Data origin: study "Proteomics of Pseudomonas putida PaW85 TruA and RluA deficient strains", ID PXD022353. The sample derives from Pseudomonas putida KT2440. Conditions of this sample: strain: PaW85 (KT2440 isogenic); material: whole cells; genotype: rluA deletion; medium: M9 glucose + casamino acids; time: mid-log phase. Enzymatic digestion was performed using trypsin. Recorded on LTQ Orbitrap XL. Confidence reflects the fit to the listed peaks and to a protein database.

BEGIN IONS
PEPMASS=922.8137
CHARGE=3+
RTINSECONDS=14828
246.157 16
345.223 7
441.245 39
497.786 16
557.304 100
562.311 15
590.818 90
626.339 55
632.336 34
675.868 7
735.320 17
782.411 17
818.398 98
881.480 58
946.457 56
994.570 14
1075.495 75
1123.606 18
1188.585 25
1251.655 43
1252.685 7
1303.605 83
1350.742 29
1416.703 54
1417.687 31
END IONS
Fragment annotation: 246.16 = y2 +AR, 345.22 = y3 +V, 632.34 = y6 +SAE, 818.40 = y8 +GE, 946.46 = y9 +Q, 1075.50 = y10 +E, 1188.59 = y11 +L, 1303.61 = y12 +D, 1416.70 = y13 +L, 557.30 = b5, 782.41 = b7 +PQ, 881.48 = b8 +V, 441.25 = b8^2, 994.57 = b9 +L, 497.79 = b9^2, 1123.61 = b10 +E, 562.31 = b10^2, 590.82 = b11^2 +G, 1251.66 = b12 +A, 626.34 = b12^2, 1350.74 = b13 +V, 675.87 = b13^2
ID: RSEALPQVLEGAVLDLEQGESAEVAR [confident]
Chemical formula: C117H196N34O43; Theoretical neutral mass: 2765.4196 Da; Error: -0.1 ppm; Backbone bonds with an ion: 16 of 25; Protein: Response regulator (PP_5324, Q88C59); Protein positions: 217-242; Stretches of unproven order: R1-L5, P6-Q7, G19-E20, S21-E23, A25-R26